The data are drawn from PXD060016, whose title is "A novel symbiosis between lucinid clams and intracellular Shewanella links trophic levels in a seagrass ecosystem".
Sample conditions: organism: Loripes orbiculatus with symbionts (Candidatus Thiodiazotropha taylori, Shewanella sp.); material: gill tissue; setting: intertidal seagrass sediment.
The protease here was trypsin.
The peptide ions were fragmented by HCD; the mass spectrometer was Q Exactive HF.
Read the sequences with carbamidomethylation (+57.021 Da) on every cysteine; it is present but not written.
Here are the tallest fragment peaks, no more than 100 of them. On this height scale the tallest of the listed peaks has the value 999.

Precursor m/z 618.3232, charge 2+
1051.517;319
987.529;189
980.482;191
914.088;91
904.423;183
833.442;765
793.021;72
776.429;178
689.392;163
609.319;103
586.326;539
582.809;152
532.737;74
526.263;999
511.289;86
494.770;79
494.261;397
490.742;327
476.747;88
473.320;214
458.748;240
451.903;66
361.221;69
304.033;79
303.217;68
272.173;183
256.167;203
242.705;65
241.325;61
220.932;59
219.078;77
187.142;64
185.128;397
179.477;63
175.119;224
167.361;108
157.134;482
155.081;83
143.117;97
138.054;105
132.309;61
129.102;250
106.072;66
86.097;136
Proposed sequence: AIAM[Oxidation]GSTDGLKR
Probability correct: 99%
Modifications: oxidation on M4
Calculated mass: 1234.6340 Da
Precursor error: -1.7 ppm
Backbone bonds with an ion: 9 of 11
Measured neutral mass: 1234.632 Da
Order not shown by the fragments: T7-D8, G9-L10
Fragment ions: 175.119 y1, 303.217 y2, 473.320 y4, 689.392 y6, 776.429 y7, 833.442 y8, 980.482 y9, 490.742 y9 2+, 1051.517 y10, 526.263 y10 2+, 582.809 y11 2+, 185.128 b2, 256.167 b3, 458.748 y9-CH4SO 2+, 987.529 y10-CH4SO, 494.261 y10-CH4SO 2+, 157.134 a2, 586.326 precursor-CH4SO 2+, 609.319 precursor-H2O 2+, 219.078 AM[Oxidation] internal, 86.097 Imm-L/I